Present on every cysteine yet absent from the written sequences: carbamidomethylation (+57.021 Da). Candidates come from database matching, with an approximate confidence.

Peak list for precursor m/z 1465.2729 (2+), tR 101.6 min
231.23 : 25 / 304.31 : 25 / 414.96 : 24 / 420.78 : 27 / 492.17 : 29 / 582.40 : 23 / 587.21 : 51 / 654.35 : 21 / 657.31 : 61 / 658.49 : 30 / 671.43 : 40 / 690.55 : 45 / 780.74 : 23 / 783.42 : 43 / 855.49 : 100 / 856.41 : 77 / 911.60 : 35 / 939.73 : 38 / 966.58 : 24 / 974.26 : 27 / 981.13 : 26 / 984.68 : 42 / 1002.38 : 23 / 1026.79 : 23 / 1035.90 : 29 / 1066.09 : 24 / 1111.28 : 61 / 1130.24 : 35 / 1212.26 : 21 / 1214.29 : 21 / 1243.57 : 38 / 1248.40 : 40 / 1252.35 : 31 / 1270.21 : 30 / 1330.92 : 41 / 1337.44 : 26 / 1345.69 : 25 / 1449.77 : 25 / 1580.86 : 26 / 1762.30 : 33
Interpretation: DQVTNLEQPILVVAQAVQQPTPQEQR
Estimated probability: 0.60
Competing matches: something else, 0.40
Explained peaks:
b6-NH3: 654.35
y5: 657.31
y5 13C: 658.49
b6: 671.43
b7-NH3: 783.42
y7: 855.49
y8-NH3: 966.58
y9: 1111.28
y20²⁺: 1130.24
y22²⁺: 1243.57
b13: 1449.77

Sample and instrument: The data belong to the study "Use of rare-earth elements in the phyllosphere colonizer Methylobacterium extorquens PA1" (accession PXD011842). Sample origin: Methylorubrum extorquens PA1. Sample details: strain: PA1; material: bacterial cells. Digestion: trypsin. The measurements used Orbitrap Fusion as the mass spectrometer and HCD for fragmentation. Fragment tolerance: 0.5 m/z.